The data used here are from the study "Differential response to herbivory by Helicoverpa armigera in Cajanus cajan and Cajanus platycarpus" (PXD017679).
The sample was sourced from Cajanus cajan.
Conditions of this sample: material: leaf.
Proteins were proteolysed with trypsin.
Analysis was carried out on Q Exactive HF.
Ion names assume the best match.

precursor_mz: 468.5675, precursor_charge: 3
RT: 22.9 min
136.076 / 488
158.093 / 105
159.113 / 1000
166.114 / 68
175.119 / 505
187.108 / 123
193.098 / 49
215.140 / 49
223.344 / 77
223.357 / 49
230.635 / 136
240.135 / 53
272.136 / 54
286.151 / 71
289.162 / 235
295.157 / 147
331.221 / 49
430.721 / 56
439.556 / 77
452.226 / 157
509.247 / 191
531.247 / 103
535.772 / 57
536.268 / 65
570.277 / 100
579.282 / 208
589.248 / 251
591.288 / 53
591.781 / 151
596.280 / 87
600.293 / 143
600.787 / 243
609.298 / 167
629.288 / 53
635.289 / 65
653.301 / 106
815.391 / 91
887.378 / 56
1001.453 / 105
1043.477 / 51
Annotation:
175.119: y1 +R
331.221: y2 +R
166.114: y2 2+
230.635: y3 2+ +E
295.157: y4 2+ +E
430.721: y6 2+ +RD
609.298: y9 2+ +EID
439.556: y10 3+ +V
187.108: b2 +SV
815.391: b7
158.093: y1-NH3
286.151: y4-H2O 2+
535.772: y8-H2O 2+
536.268: y8-NH3 2+
600.293: y9-H2O 2+
600.787: y9-NH3 2+
159.113: a2
272.136: int DR
Likeliest peptide: SVEIDRDEERR 0.99
Mods: none; Monoisotopic mass: 1402.6801 Da; Taxon: Cajanus cajan; Observed mass: 1402.681 Da; Order not shown by the fragments: E3-D5, R6-D7